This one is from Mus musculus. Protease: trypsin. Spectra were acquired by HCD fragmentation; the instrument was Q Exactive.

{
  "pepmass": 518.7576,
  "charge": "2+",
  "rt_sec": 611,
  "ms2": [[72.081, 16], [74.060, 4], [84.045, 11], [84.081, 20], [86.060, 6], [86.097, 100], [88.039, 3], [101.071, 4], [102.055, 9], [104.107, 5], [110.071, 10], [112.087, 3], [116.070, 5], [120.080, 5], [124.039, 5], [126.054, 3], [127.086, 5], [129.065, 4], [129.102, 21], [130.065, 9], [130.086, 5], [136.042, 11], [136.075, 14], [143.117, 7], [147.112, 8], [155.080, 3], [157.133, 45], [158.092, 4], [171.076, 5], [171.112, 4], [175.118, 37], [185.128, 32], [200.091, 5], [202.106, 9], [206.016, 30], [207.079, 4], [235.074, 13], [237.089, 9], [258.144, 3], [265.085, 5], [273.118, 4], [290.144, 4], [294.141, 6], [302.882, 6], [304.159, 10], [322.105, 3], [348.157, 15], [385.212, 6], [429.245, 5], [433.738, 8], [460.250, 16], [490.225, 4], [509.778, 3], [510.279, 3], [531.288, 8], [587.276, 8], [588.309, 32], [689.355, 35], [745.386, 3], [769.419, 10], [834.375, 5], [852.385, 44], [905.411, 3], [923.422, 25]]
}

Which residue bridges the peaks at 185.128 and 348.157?
Gap of 163.029 observed, consistent with residue mass 163.030 for methionine (M) with dioxidation.

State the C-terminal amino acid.
It is arginine (R).

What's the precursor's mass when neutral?
1035.501 Da, where the mass equals 2 times (m/z − 1.00728).

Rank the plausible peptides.
LAM[+31.9898]TGAGIDR (strong)

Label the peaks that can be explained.
175.12	y1 +R
290.14	y2 +D
460.25	y4 +GI
531.29	y5 +A
588.31	y6 +G
689.36	y7 +T
852.39	y8 +M[+31.9898]
923.42	y9 +A
185.13	b2 +LA
348.16	b3 +M[+31.9898]
158.09	y1-NH3
273.12	y2-NH3
834.38	y8-H2O
905.41	y9-H2O
157.13	a2
101.07	GA-CO internal
129.07	GA internal
143.12	GI-CO internal
171.11	GI internal
207.08	AM[+31.9898]-CO internal
235.07	AM[+31.9898] internal
237.09	M[+31.9898]T-CO internal
265.09	M[+31.9898]T internal
322.11	M[+31.9898]TG internal
74.06	imm T
86.10	imm L/I
88.04	imm D
112.09	imm R-NH3

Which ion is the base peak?
That's imm L/I at m/z 86.097, in other words the immonium ion of leucine or isoleucine.

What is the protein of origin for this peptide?
Carnitine O-palmitoyltransferase 1, liver isoform (Cpt1a, P97742), residues 646 to 655; number of other genes with the same peptide: 1.

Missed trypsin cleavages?
None were missed.